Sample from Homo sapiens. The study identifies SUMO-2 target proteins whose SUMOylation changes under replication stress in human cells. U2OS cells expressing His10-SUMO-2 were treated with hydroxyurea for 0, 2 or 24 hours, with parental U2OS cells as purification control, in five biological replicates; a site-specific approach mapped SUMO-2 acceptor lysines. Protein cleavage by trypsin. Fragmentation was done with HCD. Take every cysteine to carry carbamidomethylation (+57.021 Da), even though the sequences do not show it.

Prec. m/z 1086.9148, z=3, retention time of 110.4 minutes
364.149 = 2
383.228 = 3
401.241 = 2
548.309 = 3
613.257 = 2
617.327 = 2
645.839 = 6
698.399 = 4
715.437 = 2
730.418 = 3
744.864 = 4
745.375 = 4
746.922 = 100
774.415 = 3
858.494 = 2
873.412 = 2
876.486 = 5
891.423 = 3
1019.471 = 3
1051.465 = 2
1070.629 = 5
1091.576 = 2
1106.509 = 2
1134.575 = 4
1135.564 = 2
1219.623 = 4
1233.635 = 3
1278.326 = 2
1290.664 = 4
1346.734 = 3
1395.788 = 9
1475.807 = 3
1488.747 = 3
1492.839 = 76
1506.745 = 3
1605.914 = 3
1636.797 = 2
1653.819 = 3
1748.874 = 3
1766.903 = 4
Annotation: 364.149 [int SEF], 383.228 [b4-H2O], 401.241 [b4], 548.309 [b5], 617.327 [b6-H2O], 698.399 [y12++], 715.437 [y6], 730.418 [b7-H2O], 746.922 [y13++], 876.486 [b8], 1070.629 [y9], 1091.576 [b10], 1219.623 [b11], 1290.664 [b12], 1395.788 [y12], 1475.807 [y13-NH3], 1488.747 [b14-H2O], 1492.839 [y13], 1506.745 [b14], 1605.914 [y14], 1636.797 [b15-NH3], 1653.819 [b15], 1748.874 [b16-H2O], 1766.903 [b16]
Sequence: ITSVFSLQSQQASEFLPPEVNQLLQDVLK (fairly high, 90%)
Modifications: none
Precursor error: +1.3 ppm
Intensity explained: 84%
Backbone bonds with an ion: 12 of 28
From protein: Zinc finger protein 518A (ZNF518A, Q6AHZ1)
Protein positions: 764-792
Protein's organism: Homo sapiens
Observed mass: 3257.723 Da
Stretches of unproven order: I1-V4, S6-Q8, S9-Q10, S13-E14, P18-V20, N21-L23, L24-K29